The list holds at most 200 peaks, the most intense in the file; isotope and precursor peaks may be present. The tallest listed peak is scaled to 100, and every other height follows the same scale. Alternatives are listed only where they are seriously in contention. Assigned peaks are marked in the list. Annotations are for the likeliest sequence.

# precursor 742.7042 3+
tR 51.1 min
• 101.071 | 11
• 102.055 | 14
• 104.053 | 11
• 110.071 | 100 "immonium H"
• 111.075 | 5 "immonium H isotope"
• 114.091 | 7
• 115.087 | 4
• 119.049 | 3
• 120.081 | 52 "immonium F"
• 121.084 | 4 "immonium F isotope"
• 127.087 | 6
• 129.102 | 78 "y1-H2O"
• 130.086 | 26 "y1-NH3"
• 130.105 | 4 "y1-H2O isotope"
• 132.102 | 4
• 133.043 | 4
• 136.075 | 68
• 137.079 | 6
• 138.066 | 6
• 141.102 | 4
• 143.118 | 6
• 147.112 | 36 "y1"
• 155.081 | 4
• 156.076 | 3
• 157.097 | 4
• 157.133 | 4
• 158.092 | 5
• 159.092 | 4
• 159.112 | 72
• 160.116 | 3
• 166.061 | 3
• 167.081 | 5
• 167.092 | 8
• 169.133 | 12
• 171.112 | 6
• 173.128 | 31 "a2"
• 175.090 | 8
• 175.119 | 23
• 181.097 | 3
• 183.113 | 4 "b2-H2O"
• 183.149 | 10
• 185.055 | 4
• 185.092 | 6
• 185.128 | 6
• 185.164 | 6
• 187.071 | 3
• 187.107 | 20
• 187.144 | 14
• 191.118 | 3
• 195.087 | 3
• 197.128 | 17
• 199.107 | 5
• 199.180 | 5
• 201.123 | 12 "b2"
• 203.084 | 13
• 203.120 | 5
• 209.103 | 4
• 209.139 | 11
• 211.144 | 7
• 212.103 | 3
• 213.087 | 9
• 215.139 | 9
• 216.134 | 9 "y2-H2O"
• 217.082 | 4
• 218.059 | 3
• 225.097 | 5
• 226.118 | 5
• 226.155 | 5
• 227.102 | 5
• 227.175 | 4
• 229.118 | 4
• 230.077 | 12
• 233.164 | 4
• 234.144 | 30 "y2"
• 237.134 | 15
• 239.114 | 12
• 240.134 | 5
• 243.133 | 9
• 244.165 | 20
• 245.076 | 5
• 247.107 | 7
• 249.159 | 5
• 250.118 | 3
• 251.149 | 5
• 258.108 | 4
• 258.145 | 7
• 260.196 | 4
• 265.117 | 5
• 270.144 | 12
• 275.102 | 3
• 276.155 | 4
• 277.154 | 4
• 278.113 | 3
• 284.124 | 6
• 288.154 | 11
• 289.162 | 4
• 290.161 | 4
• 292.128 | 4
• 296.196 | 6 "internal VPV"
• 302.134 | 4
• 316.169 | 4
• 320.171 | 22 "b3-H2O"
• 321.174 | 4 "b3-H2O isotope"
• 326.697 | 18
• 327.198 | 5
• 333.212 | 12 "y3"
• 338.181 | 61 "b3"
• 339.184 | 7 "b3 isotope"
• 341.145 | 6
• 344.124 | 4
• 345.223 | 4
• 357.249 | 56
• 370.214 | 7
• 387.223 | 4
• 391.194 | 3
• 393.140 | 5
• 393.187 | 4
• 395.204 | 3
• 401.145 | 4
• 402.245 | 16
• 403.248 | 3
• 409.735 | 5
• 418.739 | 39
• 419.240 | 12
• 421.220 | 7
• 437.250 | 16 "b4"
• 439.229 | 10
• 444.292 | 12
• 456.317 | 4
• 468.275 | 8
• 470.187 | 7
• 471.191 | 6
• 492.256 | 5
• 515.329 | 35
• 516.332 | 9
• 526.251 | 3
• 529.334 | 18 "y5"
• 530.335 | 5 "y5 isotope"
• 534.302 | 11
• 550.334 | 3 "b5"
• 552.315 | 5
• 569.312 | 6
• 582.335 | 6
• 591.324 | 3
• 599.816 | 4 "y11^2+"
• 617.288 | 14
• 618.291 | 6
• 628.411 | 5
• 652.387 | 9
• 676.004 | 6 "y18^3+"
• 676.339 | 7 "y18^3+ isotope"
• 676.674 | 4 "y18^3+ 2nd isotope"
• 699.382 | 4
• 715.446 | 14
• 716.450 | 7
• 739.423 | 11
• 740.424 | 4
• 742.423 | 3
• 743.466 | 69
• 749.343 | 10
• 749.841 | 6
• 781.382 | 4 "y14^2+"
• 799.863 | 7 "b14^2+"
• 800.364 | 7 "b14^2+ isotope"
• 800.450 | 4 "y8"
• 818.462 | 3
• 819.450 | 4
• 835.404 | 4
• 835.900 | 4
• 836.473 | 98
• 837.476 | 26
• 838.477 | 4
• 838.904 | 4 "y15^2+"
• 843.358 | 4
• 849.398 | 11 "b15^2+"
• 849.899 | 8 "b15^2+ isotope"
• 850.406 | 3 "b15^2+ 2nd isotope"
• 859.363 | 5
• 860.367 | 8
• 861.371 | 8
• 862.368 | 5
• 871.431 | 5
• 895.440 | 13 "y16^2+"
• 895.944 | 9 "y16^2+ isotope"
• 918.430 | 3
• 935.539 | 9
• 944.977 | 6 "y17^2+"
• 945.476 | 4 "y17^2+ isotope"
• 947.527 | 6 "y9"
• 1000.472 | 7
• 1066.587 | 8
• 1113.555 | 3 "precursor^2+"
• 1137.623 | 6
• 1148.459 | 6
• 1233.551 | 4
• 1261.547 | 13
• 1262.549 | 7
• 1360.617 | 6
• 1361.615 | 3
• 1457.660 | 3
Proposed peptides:
- SLHVLDTFDGH(cam)FDGVPVVSK [30%]

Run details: The protease here was trypsin. Instrument = Q Exactive HF-X.